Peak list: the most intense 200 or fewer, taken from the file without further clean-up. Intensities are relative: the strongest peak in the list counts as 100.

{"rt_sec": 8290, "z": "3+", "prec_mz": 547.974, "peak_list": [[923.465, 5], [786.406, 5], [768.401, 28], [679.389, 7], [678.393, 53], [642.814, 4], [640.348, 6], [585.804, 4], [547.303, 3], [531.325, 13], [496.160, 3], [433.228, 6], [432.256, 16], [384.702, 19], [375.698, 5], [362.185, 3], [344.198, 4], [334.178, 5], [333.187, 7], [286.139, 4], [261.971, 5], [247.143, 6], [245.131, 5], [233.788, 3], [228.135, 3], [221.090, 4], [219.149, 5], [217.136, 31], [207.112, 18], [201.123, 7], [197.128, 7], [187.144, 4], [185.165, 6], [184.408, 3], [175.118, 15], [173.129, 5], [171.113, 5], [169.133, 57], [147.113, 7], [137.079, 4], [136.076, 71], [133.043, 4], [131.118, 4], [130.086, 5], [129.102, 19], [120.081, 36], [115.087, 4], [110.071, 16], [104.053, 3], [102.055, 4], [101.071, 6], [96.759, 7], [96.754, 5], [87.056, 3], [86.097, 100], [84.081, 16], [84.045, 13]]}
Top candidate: TPVRGEQPVFVVTGR - 0.99
Calculated monoisotopic mass: 1640.8998 Da
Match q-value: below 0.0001
Source protein: K Homology domain-containing protein (TRIADDRAFT_22806, B3RR43)
Peak labels: 678.393 = y6, 120.081 = imm. F, 768.401 = b7, 384.702 = b7^2, 432.256 = y4, 175.118 = y1, 531.325 = y5, 84.045 = imm. E-18, 333.187 = y3, 640.348 = b6, 247.143 = b5-18^2, 101.071 = imm. Q, 433.228 = b8^2, 375.698 = b7-18^2, 171.113 = a2, 344.198 = internal PVF, 102.055 = imm. E

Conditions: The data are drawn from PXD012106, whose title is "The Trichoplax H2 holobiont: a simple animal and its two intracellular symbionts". Sample species: Trichoplax sp. H2. Conditions of this sample: material: whole animals. The protease here was trypsin. Setup: Q Exactive, HCD.